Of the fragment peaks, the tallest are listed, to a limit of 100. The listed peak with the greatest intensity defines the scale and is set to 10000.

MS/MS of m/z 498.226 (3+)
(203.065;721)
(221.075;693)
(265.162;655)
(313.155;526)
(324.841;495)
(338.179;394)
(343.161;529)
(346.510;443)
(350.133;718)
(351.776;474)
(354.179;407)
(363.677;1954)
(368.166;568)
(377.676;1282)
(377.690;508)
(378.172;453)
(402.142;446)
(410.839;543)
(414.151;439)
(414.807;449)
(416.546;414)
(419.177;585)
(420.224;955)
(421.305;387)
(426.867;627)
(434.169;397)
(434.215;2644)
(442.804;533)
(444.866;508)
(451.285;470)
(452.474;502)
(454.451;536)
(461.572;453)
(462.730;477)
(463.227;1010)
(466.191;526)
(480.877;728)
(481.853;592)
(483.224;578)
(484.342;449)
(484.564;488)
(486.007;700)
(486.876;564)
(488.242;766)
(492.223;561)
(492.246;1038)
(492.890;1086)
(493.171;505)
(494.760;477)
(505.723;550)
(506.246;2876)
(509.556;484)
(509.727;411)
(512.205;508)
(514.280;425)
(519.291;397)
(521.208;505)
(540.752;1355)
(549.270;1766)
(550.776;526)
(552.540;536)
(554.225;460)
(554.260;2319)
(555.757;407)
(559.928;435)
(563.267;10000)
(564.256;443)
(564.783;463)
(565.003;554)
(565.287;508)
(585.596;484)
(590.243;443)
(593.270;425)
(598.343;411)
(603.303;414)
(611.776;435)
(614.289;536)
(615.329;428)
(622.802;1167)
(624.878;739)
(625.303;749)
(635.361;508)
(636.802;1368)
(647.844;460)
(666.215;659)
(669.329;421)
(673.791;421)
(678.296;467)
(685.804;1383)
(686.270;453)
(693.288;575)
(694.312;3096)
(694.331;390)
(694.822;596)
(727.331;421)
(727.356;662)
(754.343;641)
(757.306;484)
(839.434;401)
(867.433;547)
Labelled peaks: y2 +DS (221.075), b4 (488.242), b5 +H (625.303), b5 2+ (313.155), b6 +E (754.343), b6 2+ (377.676), b7 +L (867.433), b7 2+ (434.215), b8 2+ +G (462.730), b9 2+ +S (506.246), b10 2+ +N (563.267), b11 2+ +F (636.802), b12 2+ +D (694.312), y2-H2O (203.065), y3-H2O (350.133), b10-H2O 2+ (554.260), b12-NH3 2+ (685.804), a7 (839.434), precursor-H2O 3+ (492.223)
What it could be:
* TRETHELGSNFDS - 0.99
Modified residues: none; Intensity explained: 41%; Source protein: Seed biotin-containing protein SBP65 (LOC101504303, A0A1S2XET4); Species: Cicer arietinum; Precursor neutral mass: 1491.656 Da; Peptide ends: one end was not made by the enzyme; Residues the ladder does not order: T1-T4

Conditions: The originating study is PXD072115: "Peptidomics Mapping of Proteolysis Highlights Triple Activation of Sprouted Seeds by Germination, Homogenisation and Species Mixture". Acquisition was done on timsTOF Pro.